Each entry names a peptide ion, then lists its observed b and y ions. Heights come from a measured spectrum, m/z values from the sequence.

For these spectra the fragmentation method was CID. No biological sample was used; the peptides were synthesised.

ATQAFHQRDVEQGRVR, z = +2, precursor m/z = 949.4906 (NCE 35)
- mz: 274.187, int: 1 [y(2)]
- mz: 301.151, int: 1 [b(3)]
- mz: 372.188, int: 1 [b(4)]
- mz: 430.288, int: 1 [y(3)]
- mz: 487.310, int: 2 [y(4)]
- mz: 519.256, int: 1 [b(5)]
- mz: 528.255, int: 1 [b(9)(2+)]
- mz: 577.789, int: 1 [b(10)(2+)]
- mz: 615.369, int: 19 [y(5)]
- mz: 621.837, int: 1 [y(10)(2+)]
- mz: 642.310, int: 1 [b(11)(2+)]
- mz: 656.315, int: 5 [b(6)]
- mz: 690.366, int: 3 [y(11)(2+)]
- mz: 706.339, int: 1 [b(12)(2+)]
- mz: 734.850, int: 1 [b(13)(2+)]
- mz: 744.411, int: 2 [y(6)]
- mz: 763.900, int: 2 [y(12)(2+)]
- mz: 784.374, int: 11 [b(7)]
- mz: 799.419, int: 5 [y(13)(2+)]
- mz: 812.901, int: 28 [b(14)(2+)]
- mz: 843.480, int: 46 [y(7)]
- mz: 862.435, int: 70 [b(15)(2+)]
- mz: 863.448, int: 12 [y(14)(2+)]
- mz: 940.475, int: 100 [b(8)]
- mz: 958.506, int: 16 [y(8)]
- mz: 1055.502, int: 70 [b(9)]
- mz: 1114.608, int: 2 [y(9)]
- mz: 1154.570, int: 5 [b(10)]
- mz: 1242.666, int: 1 [y(10)]
- mz: 1283.613, int: 36 [b(11)]
- mz: 1379.725, int: 1 [y(11)]
- mz: 1411.671, int: 4 [b(12)]
- mz: 1468.693, int: 3 [b(13)]
- mz: 1597.831, int: 1 [y(13)]
- mz: 1624.794, int: 1 [b(14)]
- mz: 1723.862, int: 2 [b(15)]
- mz: 1725.889, int: 1 [y(14)]

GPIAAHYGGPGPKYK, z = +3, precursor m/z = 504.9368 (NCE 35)
- mz: 147.113, int: 1 [y(1)]
- mz: 155.081, int: 4 [b(2)]
- mz: 268.166, int: 3 [b(3)]
- mz: 274.153, int: 1 [b(6)(2+)]
- mz: 310.176, int: 1 [y(2)]
- mz: 339.203, int: 3 [b(4)]
- mz: 345.203, int: 3 [y(6)(2+)]
- mz: 355.685, int: 3 [b(7)(2+)]
- mz: 373.713, int: 3 [y(7)(2+)]
- mz: 384.195, int: 1 [b(8)(2+)]
- mz: 402.224, int: 1 [y(8)(2+)]
- mz: 410.240, int: 3 [b(5)]
- mz: 438.271, int: 2 [y(3)]
- mz: 461.233, int: 3 [b(10)(2+)]
- mz: 483.756, int: 8 [y(9)(2+)]
- mz: 489.743, int: 3 [b(11)(2+)]
- mz: 535.324, int: 3 [y(4)]
- mz: 538.270, int: 1 [b(12)(2+)]
- mz: 547.299, int: 3 [b(6)]
- mz: 552.285, int: 18 [y(10)(2+)]
- mz: 587.804, int: 30 [y(11)(2+)]
- mz: 592.345, int: 2 [y(5)]
- mz: 602.317, int: 2 [b(13)(2+)]
- mz: 623.322, int: 100 [y(12)(2+)]
- mz: 679.864, int: 66 [y(13)(2+)]
- mz: 683.849, int: 6 [b(14)(2+)]
- mz: 689.398, int: 3 [y(6)]
- mz: 710.362, int: 3 [b(7)]
- mz: 728.391, int: 1 [y(14)(2+)]
- mz: 746.420, int: 1 [y(7)]
- mz: 767.383, int: 1 [b(8)]
- mz: 803.441, int: 3 [y(8)]
- mz: 824.405, int: 3 [b(9)]
- mz: 966.504, int: 2 [y(9)]
- mz: 978.479, int: 1 [b(11)]
- mz: 1103.563, int: 1 [y(10)]

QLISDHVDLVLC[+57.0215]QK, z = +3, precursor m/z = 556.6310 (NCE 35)
- mz: 218.105, int: 1 [y(3)(2+)]
- mz: 242.150, int: 5 [b(2)]
- mz: 274.647, int: 12 [y(4)(2+)]
- mz: 324.181, int: 8 [y(5)(2+)]
- mz: 347.680, int: 1 [b(6)(2+)]
- mz: 355.234, int: 2 [b(3)]
- mz: 380.723, int: 6 [y(6)(2+)]
- mz: 397.214, int: 5 [b(7)(2+)]
- mz: 435.202, int: 41 [y(3)]
- mz: 438.236, int: 1 [y(7)(2+)]
- mz: 442.266, int: 1 [b(4)]
- mz: 454.727, int: 2 [b(8)(2+)]
- mz: 487.771, int: 13 [y(8)(2+)]
- mz: 511.269, int: 5 [b(9)(2+)]
- mz: 548.286, int: 100 [y(4)]
- mz: 556.300, int: 3 [y(9)(2+)]
- mz: 560.803, int: 1 [b(10)(2+)]
- mz: 613.814, int: 18 [y(10)(2+)]
- mz: 617.346, int: 4 [b(11)(2+)]
- mz: 647.354, int: 36 [y(5)]
- mz: 657.330, int: 100 [y(11)(2+)]
- mz: 694.352, int: 2 [b(6)]
- mz: 697.361, int: 1 [b(12)(2+)]
- mz: 713.872, int: 87 [y(12)(2+)]
- mz: 760.439, int: 18 [y(6)]
- mz: 761.390, int: 9 [b(13)(2+)]
- mz: 770.414, int: 5 [y(13)(2+)]
- mz: 793.420, int: 1 [b(7)]
- mz: 875.466, int: 39 [y(7)]
- mz: 908.447, int: 1 [b(8)]
- mz: 974.534, int: 7 [y(8)]
- mz: 1021.531, int: 1 [b(9)]
- mz: 1120.600, int: 1 [b(10)]

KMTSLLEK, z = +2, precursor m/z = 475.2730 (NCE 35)
- mz: 147.113, int: 3 [y(1)]
- mz: 224.615, int: 1 [b(4)(2+)]
- mz: 260.143, int: 4 [b(2)]
- mz: 276.155, int: 4 [y(2)]
- mz: 281.157, int: 1 [b(5)(2+)]
- mz: 295.181, int: 1 [y(5)(2+)]
- mz: 361.190, int: 2 [b(3)]
- mz: 389.239, int: 4 [y(3)]
- mz: 402.220, int: 4 [b(7)(2+)]
- mz: 411.225, int: 1 [y(7)(2+)]
- mz: 448.222, int: 2 [b(4)]
- mz: 502.324, int: 1 [y(4)]
- mz: 561.307, int: 3 [b(5)]
- mz: 589.356, int: 7 [y(5)]
- mz: 674.391, int: 11 [b(6)]
- mz: 690.403, int: 63 [y(6)]
- mz: 803.433, int: 18 [b(7)]
- mz: 821.444, int: 100 [y(7)]

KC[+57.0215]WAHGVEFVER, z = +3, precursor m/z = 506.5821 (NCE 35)
- mz: 152.584, int: 1 [y(2)(2+)]
- mz: 175.119, int: 6 [y(1)]
- mz: 202.119, int: 1 [y(3)(2+)]
- mz: 238.110, int: 1 [b(3)(2+)]
- mz: 273.628, int: 1 [b(4)(2+)]
- mz: 275.653, int: 1 [y(4)(2+)]
- mz: 289.133, int: 3 [b(2)]
- mz: 304.162, int: 4 [y(2)]
- mz: 342.158, int: 24 [b(5)(2+)]
- mz: 370.668, int: 22 [b(6)(2+)]
- mz: 389.708, int: 1 [y(6)(2+)]
- mz: 403.230, int: 9 [y(3)]
- mz: 418.219, int: 4 [y(7)(2+)]
- mz: 420.203, int: 26 [b(7)(2+)]
- mz: 475.212, int: 3 [b(3)]
- mz: 484.724, int: 20 [b(8)(2+)]
- mz: 486.749, int: 15 [y(8)(2+)]
- mz: 522.267, int: 3 [y(9)(2+)]
- mz: 546.249, int: 7 [b(4)]
- mz: 550.298, int: 29 [y(4)]
- mz: 558.258, int: 8 [b(9)(2+)]
- mz: 607.792, int: 6 [b(10)(2+)]
- mz: 615.307, int: 15 [y(10)(2+)]
- mz: 672.314, int: 11 [b(11)(2+)]
- mz: 679.341, int: 47 [y(5)]
- mz: 683.308, int: 8 [b(5)]
- mz: 695.322, int: 100 [y(11)(2+)]
- mz: 740.330, int: 2 [b(6)]
- mz: 778.409, int: 10 [y(6)]
- mz: 835.431, int: 35 [y(7)]
- mz: 839.398, int: 1 [b(7)]
- mz: 968.441, int: 1 [b(8)]
- mz: 972.490, int: 2 [y(8)]
- mz: 1043.527, int: 2 [y(9)]
- mz: 1115.509, int: 1 [b(9)]
- mz: 1214.578, int: 1 [b(10)]

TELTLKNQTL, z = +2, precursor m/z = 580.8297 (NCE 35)
- mz: 231.098, int: 52 [b(2)]
- mz: 233.150, int: 18 [y(2)]
- mz: 344.182, int: 33 [b(3)]
- mz: 361.208, int: 1 [y(3)]
- mz: 409.243, int: 4 [y(7)(2+)]
- mz: 445.229, int: 26 [b(4)]
- mz: 464.759, int: 5 [b(8)(2+)]
- mz: 465.785, int: 25 [y(8)(2+)]
- mz: 475.251, int: 15 [y(4)]
- mz: 515.282, int: 100 [b(9)(2+)]
- mz: 530.306, int: 6 [y(9)(2+)]
- mz: 558.313, int: 40 [b(5)]
- mz: 603.346, int: 74 [y(5)]
- mz: 686.408, int: 13 [b(6)]
- mz: 716.430, int: 53 [y(6)]
- mz: 800.451, int: 12 [b(7)]
- mz: 817.478, int: 68 [y(7)]
- mz: 928.510, int: 36 [b(8)]
- mz: 930.562, int: 72 [y(8)]
- mz: 1029.557, int: 5 [b(9)]
- mz: 1059.604, int: 1 [y(9)]

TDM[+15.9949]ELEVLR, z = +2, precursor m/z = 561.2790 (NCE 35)
- mz: 175.119, int: 10 [y(1)]
- mz: 217.082, int: 8 [b(2)]
- mz: 288.203, int: 32 [y(2)]
- mz: 315.203, int: 1 [y(5)(2+)]
- mz: 364.117, int: 8 [b(3)]
- mz: 387.271, int: 40 [y(3)]
- mz: 453.242, int: 100 [y(7)(2+)]
- mz: 493.160, int: 19 [b(4)]
- mz: 510.755, int: 16 [y(8)(2+)]
- mz: 516.314, int: 69 [y(4)]
- mz: 606.244, int: 22 [b(5)]
- mz: 629.398, int: 44 [y(5)]
- mz: 735.287, int: 15 [b(6)]
- mz: 758.441, int: 43 [y(6)]
- mz: 834.355, int: 15 [b(7)]
- mz: 905.476, int: 37 [y(7)]
- mz: 947.439, int: 17 [b(8)]
- mz: 1020.503, int: 2 [y(8)]

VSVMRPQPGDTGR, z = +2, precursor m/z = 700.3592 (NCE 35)
- mz: 232.140, int: 1 [y(2)]
- mz: 286.176, int: 1 [b(3)]
- mz: 333.188, int: 53 [y(3)]
- mz: 414.204, int: 1 [y(8)(2+)]
- mz: 417.217, int: 1 [b(4)]
- mz: 448.215, int: 1 [y(4)]
- mz: 448.245, int: 1 [b(8)(2+)]
- mz: 476.755, int: 1 [b(9)(2+)]
- mz: 492.254, int: 1 [y(9)(2+)]
- mz: 505.237, int: 1 [y(5)]
- mz: 534.269, int: 1 [b(10)(2+)]
- mz: 557.775, int: 2 [y(10)(2+)]
- mz: 573.318, int: 13 [b(5)]
- mz: 584.793, int: 1 [b(11)(2+)]
- mz: 602.289, int: 8 [y(6)]
- mz: 607.309, int: 3 [y(11)(2+)]
- mz: 613.303, int: 1 [b(12)(2+)]
- mz: 650.825, int: 2 [y(12)(2+)]
- mz: 670.370, int: 3 [b(6)]
- mz: 730.348, int: 1 [y(7)]
- mz: 798.429, int: 12 [b(7)]
- mz: 827.401, int: 32 [y(8)]
- mz: 895.482, int: 1 [b(8)]
- mz: 952.503, int: 2 [b(9)]
- mz: 983.502, int: 1 [y(9)]
- mz: 1067.530, int: 100 [b(10)]
- mz: 1114.542, int: 1 [y(10)]
- mz: 1168.578, int: 1 [b(11)]
- mz: 1213.611, int: 1 [y(11)]
- mz: 1225.599, int: 3 [b(12)]
- mz: 1300.643, int: 1 [y(12)]

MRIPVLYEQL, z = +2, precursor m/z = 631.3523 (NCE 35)
- mz: 260.160, int: 10 [y(2)]
- mz: 288.149, int: 8 [b(2)]
- mz: 299.181, int: 1 [b(5)(2+)]
- mz: 389.203, int: 14 [y(3)]
- mz: 401.233, int: 17 [b(3)]
- mz: 437.254, int: 7 [b(7)(2+)]
- mz: 498.286, int: 1 [b(4)]
- mz: 501.776, int: 24 [b(8)(2+)]
- mz: 552.266, int: 32 [y(4)]
- mz: 565.805, int: 100 [b(9)(2+)]
- mz: 565.832, int: 100 [y(9)(2+)]
- mz: 597.354, int: 46 [b(5)]
- mz: 665.350, int: 24 [y(5)]
- mz: 710.438, int: 60 [b(6)]
- mz: 764.419, int: 1 [y(6)]
- mz: 861.472, int: 16 [y(7)]
- mz: 873.502, int: 68 [b(7)]
- mz: 974.556, int: 8 [y(8)]
- mz: 1002.544, int: 29 [b(8)]
- mz: 1130.603, int: 5 [b(9)]
- mz: 1130.657, int: 5 [y(9)]

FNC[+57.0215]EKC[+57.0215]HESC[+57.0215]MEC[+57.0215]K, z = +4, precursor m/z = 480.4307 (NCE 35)
- mz: 147.113, int: 1 [y(1)]
- mz: 154.075, int: 1 [y(2)(2+)]
- mz: 218.597, int: 1 [y(3)(2+)]
- mz: 262.119, int: 6 [b(2)]
- mz: 284.117, int: 3 [y(4)(2+)]
- mz: 307.143, int: 17 [y(2)]
- mz: 326.130, int: 1 [b(7)(3+)]
- mz: 340.147, int: 1 [b(5)(2+)]
- mz: 360.802, int: 1 [y(8)(3+)]
- mz: 364.132, int: 2 [y(5)(2+)]
- mz: 369.145, int: 9 [b(8)(3+)]
- mz: 398.155, int: 10 [b(9)(3+)]
- mz: 407.648, int: 2 [y(6)(2+)]
- mz: 414.145, int: 1 [y(9)(3+)]
- mz: 420.162, int: 1 [b(6)(2+)]
- mz: 422.149, int: 3 [b(3)]
- mz: 436.186, int: 37 [y(3)]
- mz: 451.499, int: 15 [b(10)(3+)]
- mz: 456.844, int: 2 [y(10)(3+)]
- mz: 488.692, int: 2 [b(7)(2+)]
- mz: 495.179, int: 1 [b(11)(3+)]
- mz: 499.858, int: 2 [y(11)(3+)]
- mz: 538.193, int: 4 [b(12)(3+)]
- mz: 540.699, int: 1 [y(8)(2+)]
- mz: 551.192, int: 2 [b(4)]
- mz: 567.227, int: 22 [y(4)]
- mz: 591.537, int: 100 [b(13)(3+)]
- mz: 596.729, int: 11 [b(9)(2+)]
- mz: 620.714, int: 2 [y(9)(2+)]
- mz: 676.744, int: 59 [b(10)(2+)]
- mz: 679.287, int: 1 [b(5)]
- mz: 727.257, int: 5 [y(5)]
- mz: 742.265, int: 10 [b(11)(2+)]
- mz: 749.283, int: 1 [y(11)(2+)]
- mz: 806.786, int: 4 [b(12)(2+)]
- mz: 814.289, int: 4 [y(6)]
- mz: 829.298, int: 1 [y(12)(2+)]
- mz: 839.317, int: 1 [b(6)]
- mz: 886.320, int: 1 [y(13)(2+)]
- mz: 886.801, int: 1 [b(13)(2+)]
- mz: 943.332, int: 1 [y(7)]
- mz: 976.376, int: 1 [b(7)]
- mz: 1192.451, int: 1 [b(9)]
- mz: 1352.482, int: 1 [b(10)]

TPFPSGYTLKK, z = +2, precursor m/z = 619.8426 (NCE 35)
- mz: 199.108, int: 4 [b(2)]
- mz: 275.208, int: 1 [y(2)]
- mz: 346.176, int: 16 [b(3)]
- mz: 355.216, int: 1 [y(6)(2+)]
- mz: 388.292, int: 1 [y(3)]
- mz: 398.732, int: 4 [y(7)(2+)]
- mz: 443.229, int: 1 [b(4)]
- mz: 447.258, int: 9 [y(8)(2+)]
- mz: 489.340, int: 3 [y(4)]
- mz: 520.792, int: 100 [y(9)(2+)]
- mz: 530.261, int: 1 [b(5)]
- mz: 546.790, int: 1 [b(10)(2+)]
- mz: 569.319, int: 20 [y(10)(2+)]
- mz: 587.282, int: 3 [b(6)]
- mz: 652.403, int: 1 [y(5)]
- mz: 709.424, int: 3 [y(6)]
- mz: 750.346, int: 1 [b(7)]
- mz: 796.456, int: 9 [y(7)]
- mz: 851.393, int: 1 [b(8)]
- mz: 893.509, int: 80 [y(8)]
- mz: 964.477, int: 7 [b(9)]
- mz: 1040.578, int: 18 [y(9)]
- mz: 1092.572, int: 10 [b(10)]
- mz: 1137.630, int: 1 [y(10)]

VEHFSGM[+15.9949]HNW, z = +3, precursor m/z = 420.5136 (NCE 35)
- mz: 205.097, int: 27 [y(1)]
- mz: 229.118, int: 10 [b(2)]
- mz: 257.126, int: 2 [b(4)(2+)]
- mz: 300.642, int: 15 [b(5)(2+)]
- mz: 302.121, int: 9 [y(4)(2+)]
- mz: 319.140, int: 16 [y(2)]
- mz: 329.153, int: 5 [b(6)(2+)]
- mz: 330.632, int: 7 [y(5)(2+)]
- mz: 366.177, int: 27 [b(3)]
- mz: 374.148, int: 8 [y(6)(2+)]
- mz: 447.682, int: 14 [y(7)(2+)]
- mz: 456.199, int: 10 [y(3)]
- mz: 471.200, int: 23 [b(8)(2+)]
- mz: 513.246, int: 11 [b(4)]
- mz: 516.211, int: 28 [y(8)(2+)]
- mz: 528.222, int: 100 [b(9)(2+)]
- mz: 580.733, int: 97 [y(9)(2+)]
- mz: 600.278, int: 6 [b(5)]
- mz: 603.234, int: 7 [y(4)]
- mz: 657.299, int: 3 [b(6)]
- mz: 660.256, int: 20 [y(5)]
- mz: 747.288, int: 5 [y(6)]
- mz: 804.334, int: 2 [b(7)]
- mz: 894.356, int: 2 [y(7)]